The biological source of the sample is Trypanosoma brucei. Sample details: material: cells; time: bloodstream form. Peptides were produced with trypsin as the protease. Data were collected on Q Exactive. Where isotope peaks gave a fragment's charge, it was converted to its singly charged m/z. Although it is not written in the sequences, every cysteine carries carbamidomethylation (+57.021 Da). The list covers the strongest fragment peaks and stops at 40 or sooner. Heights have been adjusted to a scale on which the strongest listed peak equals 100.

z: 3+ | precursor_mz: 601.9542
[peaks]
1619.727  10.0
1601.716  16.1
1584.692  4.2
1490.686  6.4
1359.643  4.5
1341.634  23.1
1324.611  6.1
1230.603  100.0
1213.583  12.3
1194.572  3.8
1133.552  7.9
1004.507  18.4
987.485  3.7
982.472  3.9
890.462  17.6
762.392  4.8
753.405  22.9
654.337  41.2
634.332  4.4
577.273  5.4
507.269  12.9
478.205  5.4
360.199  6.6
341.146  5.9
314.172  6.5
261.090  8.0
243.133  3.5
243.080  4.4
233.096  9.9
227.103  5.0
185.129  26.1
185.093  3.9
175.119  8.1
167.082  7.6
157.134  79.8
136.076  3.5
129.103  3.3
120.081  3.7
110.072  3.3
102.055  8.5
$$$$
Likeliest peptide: AIEMEPENHVFFANR (99%)
Mods: none
Cleavages seen: 12 of 14
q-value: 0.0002
Protein match: STI1 domain-containing protein (Tb06.4F7.320, Q585Z8)
Observed mass: 1802.841 Da
Peak labels:
175.12	y1
360.20	y3
507.27	y4
654.34	y5
753.41	y6
890.46	y7
1004.51	y8
1133.55	y9
1230.60	y10
1359.64	y11
1490.69	y12
1619.73	y13
185.13	b2
314.17	b3
987.49	y8-17
1213.58	y10-17
1341.63	y11-18
1601.72	y13-18
157.13	a2
227.10	internal EP
233.10	internal EM-28
243.08	internal EM-18
243.13	internal IE
261.09	internal EM
341.15	internal PEN
478.21	internal PENH
577.27	internal PENHV
102.06	immonium E
110.07	immonium H
120.08	immonium F